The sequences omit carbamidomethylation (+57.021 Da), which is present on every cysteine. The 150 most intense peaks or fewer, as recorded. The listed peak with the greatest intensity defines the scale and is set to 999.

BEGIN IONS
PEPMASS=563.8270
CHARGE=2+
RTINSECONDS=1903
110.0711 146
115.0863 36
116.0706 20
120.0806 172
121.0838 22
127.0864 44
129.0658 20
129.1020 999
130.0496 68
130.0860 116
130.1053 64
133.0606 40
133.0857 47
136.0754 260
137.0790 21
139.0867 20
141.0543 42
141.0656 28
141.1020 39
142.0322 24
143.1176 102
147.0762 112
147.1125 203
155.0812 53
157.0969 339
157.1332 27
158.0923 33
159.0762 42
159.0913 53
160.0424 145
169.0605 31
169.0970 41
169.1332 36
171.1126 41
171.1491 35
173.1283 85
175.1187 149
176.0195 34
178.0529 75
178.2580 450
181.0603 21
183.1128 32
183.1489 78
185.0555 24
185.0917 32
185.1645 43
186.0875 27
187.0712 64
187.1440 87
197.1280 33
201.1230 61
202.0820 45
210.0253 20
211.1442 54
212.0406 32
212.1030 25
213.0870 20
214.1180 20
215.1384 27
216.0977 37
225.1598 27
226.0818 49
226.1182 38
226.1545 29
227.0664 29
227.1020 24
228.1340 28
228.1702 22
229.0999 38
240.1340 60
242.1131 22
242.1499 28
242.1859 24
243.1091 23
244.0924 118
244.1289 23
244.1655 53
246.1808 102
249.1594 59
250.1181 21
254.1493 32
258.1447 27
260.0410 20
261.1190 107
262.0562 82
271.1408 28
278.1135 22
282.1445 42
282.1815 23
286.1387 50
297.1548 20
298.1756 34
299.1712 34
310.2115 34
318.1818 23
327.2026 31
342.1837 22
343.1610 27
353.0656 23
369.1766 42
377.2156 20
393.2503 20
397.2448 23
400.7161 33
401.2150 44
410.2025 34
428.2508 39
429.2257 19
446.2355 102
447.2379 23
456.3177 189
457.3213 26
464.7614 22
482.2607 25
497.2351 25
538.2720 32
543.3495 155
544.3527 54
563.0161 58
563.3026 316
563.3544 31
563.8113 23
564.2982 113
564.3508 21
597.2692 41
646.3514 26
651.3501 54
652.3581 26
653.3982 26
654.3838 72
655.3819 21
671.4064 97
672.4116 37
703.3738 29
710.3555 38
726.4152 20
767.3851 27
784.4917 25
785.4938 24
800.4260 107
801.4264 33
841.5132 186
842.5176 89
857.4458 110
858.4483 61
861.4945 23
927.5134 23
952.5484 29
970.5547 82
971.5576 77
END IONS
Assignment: GVEGLQSPIVK - 99%
Modified residues: none; Precursor error: +0.1 ppm; Explained intensity: 35%; Bond coverage: 8 of 10; Observed mass: 1125.639 Da; Stretches of unproven order: G1-V2, P8-I9
Assigned peaks: a2 = 129.1020 | y1-17 = 130.0860 | a2 13C = 130.1053 | b2-18 = 139.0867 | y1 = 147.1125 | b2 = 157.0969 | y2-18 = 228.1702 | y2 = 246.1808 | a3 = 258.1447 | b3 = 286.1387 | int SPI = 298.1756 | int GLQ = 299.1712 | int PIV = 310.2115 | y6-18^2+ = 327.2026 | b4 = 343.1610 | int SPIV = 397.2448 | y4 = 456.3177 | y4 13C = 457.3213 | y5 = 543.3495 | y5 13C = 544.3527 | y6-18 = 653.3982 | y6-17 = 654.3838 | y6-17 13C = 655.3819 | y6 = 671.4064 | y6 13C = 672.4116 | y7 = 784.4917 | y7 13C = 785.4938 | y8 = 841.5132 | y8 13C = 842.5176 | y9-18 = 952.5484 | y9 = 970.5547 | y9 13C = 971.5576

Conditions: Digestion: trypsin. Measured on Orbitrap Fusion Lumos (HCD).